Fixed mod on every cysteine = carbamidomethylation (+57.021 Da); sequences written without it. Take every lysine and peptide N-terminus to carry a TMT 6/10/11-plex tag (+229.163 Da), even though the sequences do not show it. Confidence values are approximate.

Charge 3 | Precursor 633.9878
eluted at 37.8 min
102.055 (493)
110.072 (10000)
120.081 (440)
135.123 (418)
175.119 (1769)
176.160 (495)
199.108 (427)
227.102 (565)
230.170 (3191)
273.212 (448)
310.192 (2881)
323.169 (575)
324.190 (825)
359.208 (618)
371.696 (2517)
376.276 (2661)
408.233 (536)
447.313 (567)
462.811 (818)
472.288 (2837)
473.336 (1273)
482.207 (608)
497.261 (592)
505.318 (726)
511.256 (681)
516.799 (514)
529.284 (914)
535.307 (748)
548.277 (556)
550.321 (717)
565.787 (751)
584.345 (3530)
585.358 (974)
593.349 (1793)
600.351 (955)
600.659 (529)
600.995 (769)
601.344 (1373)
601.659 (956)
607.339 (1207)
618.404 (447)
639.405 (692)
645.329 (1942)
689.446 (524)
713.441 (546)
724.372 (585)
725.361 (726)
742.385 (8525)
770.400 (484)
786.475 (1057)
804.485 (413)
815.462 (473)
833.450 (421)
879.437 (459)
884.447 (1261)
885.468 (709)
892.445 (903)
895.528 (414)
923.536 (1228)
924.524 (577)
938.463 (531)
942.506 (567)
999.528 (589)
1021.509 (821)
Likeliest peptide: S[Phospho]LFINHHPPGQTSR (0.99)
Elemental formula: C78[13C]4H128N24[15N]O25P
Calculated monoisotopic mass: 1898.9355 Da
Backbone bonds with an ion: 7 of 13
Protein match: Cyclin-Y (Ccny, Q8BGU5)
Position in protein: 83-96
Protein's organism: Mus musculus
Interpreted peaks:
175.119  y1
548.277  y5
645.329  y6
323.169  y6++
742.385  y7
371.696  y7++
879.437  y8
770.400  b4
884.447  b5
1021.509  b6
511.256  b6++
724.372  y7-H2O
725.361  y7-NH3
786.475  b5-H3PO4
923.536  b6-H3PO4
110.072  immonium H
120.081  immonium F
230.170  cleaved tag

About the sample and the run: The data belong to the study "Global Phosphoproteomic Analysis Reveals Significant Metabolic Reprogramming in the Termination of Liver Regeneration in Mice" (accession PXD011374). Sample from Mus musculus. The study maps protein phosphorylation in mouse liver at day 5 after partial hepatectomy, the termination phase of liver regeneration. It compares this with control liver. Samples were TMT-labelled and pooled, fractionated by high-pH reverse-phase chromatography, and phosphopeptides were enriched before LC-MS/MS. Recorded for this sample: material: liver; extract: phosphopeptides (IMAC enrichment). Cleavage enzyme: trypsin. The fragmentation method was HCD, and the measurements were made on Q Exactive Plus.